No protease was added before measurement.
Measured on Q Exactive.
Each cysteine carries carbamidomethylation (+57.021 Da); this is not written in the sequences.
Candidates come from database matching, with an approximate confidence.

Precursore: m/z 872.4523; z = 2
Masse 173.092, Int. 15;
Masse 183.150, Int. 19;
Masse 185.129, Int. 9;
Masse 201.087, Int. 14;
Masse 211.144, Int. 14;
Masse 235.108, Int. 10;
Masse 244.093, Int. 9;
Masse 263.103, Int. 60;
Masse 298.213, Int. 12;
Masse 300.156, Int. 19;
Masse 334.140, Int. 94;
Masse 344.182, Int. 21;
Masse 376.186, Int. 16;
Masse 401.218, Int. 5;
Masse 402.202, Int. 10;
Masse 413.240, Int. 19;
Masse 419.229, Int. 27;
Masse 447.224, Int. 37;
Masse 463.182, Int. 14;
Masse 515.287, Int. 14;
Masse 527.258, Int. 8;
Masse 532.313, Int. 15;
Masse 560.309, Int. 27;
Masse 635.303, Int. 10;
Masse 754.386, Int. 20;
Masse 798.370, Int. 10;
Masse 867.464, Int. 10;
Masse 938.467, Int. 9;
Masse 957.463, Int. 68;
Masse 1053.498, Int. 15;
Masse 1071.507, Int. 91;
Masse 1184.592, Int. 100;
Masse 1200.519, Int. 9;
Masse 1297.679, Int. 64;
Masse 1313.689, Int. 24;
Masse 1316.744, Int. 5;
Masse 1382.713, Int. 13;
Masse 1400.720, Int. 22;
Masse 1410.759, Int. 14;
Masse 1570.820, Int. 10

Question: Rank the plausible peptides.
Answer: FDALLINPRASDSPID 0.99

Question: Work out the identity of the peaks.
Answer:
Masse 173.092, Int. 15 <unknown>;
Masse 183.150, Int. 19 <int PI-CO>;
Masse 185.129, Int. 9 <int AL>;
Masse 201.087, Int. 14 <unknown>;
Masse 211.144, Int. 14 <int PI>;
Masse 235.108, Int. 10 <a2>;
Masse 244.093, Int. 9 <unknown>;
Masse 263.103, Int. 60 <b2>;
Masse 298.213, Int. 12 <int ALL>;
Masse 300.156, Int. 19 <int DAL>;
Masse 334.140, Int. 94 <b3>;
Masse 344.182, Int. 21 <y3>;
Masse 376.186, Int. 16 <unknown>;
Masse 401.218, Int. 5 <unknown>;
Masse 402.202, Int. 10 <unknown>;
Masse 413.240, Int. 19 <int DALL>;
Masse 419.229, Int. 27 <a4>;
Masse 447.224, Int. 37 <b4>;
Masse 463.182, Int. 14 <unknown>;
Masse 515.287, Int. 14 <unknown>;
Masse 527.258, Int. 8 <y10-H2O²⁺>;
Masse 532.313, Int. 15 <a5>;
Masse 560.309, Int. 27 <b5>;
Masse 635.303, Int. 10 <unknown>;
Masse 754.386, Int. 20 <unknown>;
Masse 798.370, Int. 10 <unknown>;
Masse 867.464, Int. 10 <b8-NH3>;
Masse 938.467, Int. 9 <unknown>;
Masse 957.463, Int. 68 <y9>;
Masse 1053.498, Int. 15 <y10-H2O>;
Masse 1071.507, Int. 91 <y10>;
Masse 1184.592, Int. 100 <y11>;
Masse 1200.519, Int. 9 <unknown>;
Masse 1297.679, Int. 64 <y12>;
Masse 1313.689, Int. 24 <b12>;
Masse 1316.744, Int. 5 <unknown>;
Masse 1382.713, Int. 13 <b13-H2O>;
Masse 1400.720, Int. 22 <b13>;
Masse 1410.759, Int. 14 <y13>;
Masse 1570.820, Int. 10 <unknown>